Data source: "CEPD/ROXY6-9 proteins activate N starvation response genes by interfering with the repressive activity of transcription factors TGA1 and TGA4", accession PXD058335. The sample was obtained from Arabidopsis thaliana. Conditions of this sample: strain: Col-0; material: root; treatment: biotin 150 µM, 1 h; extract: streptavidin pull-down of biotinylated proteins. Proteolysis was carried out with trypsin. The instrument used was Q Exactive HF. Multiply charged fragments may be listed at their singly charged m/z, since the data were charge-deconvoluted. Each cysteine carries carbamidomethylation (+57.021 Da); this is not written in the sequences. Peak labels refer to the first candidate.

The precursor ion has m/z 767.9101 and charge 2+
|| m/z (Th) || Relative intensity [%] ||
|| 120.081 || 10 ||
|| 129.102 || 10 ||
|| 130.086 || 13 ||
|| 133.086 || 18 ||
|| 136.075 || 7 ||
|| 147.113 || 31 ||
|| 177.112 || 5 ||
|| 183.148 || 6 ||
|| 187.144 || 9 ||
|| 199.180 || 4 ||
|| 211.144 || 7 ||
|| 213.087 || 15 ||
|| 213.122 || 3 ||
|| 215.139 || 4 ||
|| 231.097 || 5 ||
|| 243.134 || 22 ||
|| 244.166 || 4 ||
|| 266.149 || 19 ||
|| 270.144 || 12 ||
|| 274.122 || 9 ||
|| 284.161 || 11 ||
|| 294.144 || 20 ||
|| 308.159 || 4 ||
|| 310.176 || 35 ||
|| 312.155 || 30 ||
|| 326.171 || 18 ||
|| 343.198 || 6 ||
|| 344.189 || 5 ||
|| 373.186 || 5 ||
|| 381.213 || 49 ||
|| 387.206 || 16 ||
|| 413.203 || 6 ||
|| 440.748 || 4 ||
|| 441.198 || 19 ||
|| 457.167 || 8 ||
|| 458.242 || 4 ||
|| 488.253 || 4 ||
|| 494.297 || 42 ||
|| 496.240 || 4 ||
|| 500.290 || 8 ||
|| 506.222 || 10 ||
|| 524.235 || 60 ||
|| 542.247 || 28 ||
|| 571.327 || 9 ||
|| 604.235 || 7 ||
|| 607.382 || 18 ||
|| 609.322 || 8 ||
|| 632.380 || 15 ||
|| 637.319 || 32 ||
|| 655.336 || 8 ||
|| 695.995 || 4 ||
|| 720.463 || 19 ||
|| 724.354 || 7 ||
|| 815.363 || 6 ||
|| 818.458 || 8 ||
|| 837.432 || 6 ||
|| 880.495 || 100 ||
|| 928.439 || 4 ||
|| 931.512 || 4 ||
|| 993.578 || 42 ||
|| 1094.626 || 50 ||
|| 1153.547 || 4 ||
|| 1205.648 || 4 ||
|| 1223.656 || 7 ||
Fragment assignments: 147.113 (y1); 310.176 (y2); 381.213 (y3); 494.297 (y4); 607.382 (y5); 720.463 (y6); 880.495 (y7); 440.748 (y7^2); 993.578 (y8); 1094.626 (y9); 312.155 (b3); 441.198 (b4); 542.247 (b5); 655.336 (b6); 815.363 (b7); 928.439 (b8); 129.102 (y1-18); 130.086 (y1-17); 1205.648 (y10-18); 294.144 (b3-18); 524.235 (b5-18); 637.319 (b6-18); 284.161 (a3); 413.203 (a4); 187.144 (int. TI-28); 213.087 (int. ET-18); 215.139 (int. TI); 231.097 (int. ET); 243.134 (int. LE); 274.122 (int. IC); 387.206 (int. ICL); 488.253 (int. TICL); 500.290 (int. ICLL); 136.075 (Y immonium)
Top hit: [Gln->pyro-Glu]-QSLETICLLLAYK
ID confidence: 98%
Competing matches: n/a
PTMs: cyclisation to pyroglutamate on the N-terminus | Formula: C70H115N15O21S | Theoretical neutral mass: 1533.8113 Da | Explained intensity: 76% | Observed mass: 1533.806 Da | Order taken from the database: Q1-L3